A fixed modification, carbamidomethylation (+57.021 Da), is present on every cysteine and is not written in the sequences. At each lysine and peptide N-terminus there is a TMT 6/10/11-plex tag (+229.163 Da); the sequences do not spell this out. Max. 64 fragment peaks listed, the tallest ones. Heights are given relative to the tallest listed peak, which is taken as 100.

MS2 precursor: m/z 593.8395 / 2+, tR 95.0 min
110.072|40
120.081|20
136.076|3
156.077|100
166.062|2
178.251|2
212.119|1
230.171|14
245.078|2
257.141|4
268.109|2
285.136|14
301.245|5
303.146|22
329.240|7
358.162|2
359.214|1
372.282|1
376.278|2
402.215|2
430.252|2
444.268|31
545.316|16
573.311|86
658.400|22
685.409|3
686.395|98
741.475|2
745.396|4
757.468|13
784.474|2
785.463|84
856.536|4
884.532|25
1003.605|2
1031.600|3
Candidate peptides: {"VDEIVVFH": 0.99}
Mods: only the fixed ones
Explained intensity: 95%
Source protein: ATPase AAA-2 domain protein (Dhaf_0389, B8G1T3)
Neutral mass: 1185.664 Da
Specificity: one end was not made by the enzyme
Labelled peaks: {"110.07": "immonium H", "120.08": "immonium F", "156.08": "y1", "230.17": "whole tag", "245.08": "internal-DE", "285.14": "y2-H2O", "301.25": "a1", "303.15": "y2", "329.24": "b1", "358.16": "internal-DEI", "402.22": "y3", "444.27": "b2", "545.32": "a3", "573.31": "b3", "658.40": "a4", "686.40": "b4", "757.47": "a5", "785.46": "b5", "856.54": "a6", "884.53": "b6", "1003.61": "a7", "1031.60": "b7"}

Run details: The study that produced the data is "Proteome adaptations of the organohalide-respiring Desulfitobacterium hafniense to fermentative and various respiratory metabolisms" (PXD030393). The material is from Desulfitobacterium hafniense DCB-2. Experimental condition: strain: DCB-2; material: cells; extract: OFF-Gel peptide fraction; fraction: 01. Digestion enzyme: trypsin. The measurements used Orbitrap Fusion Lumos as the mass spectrometer and HCD for fragmentation.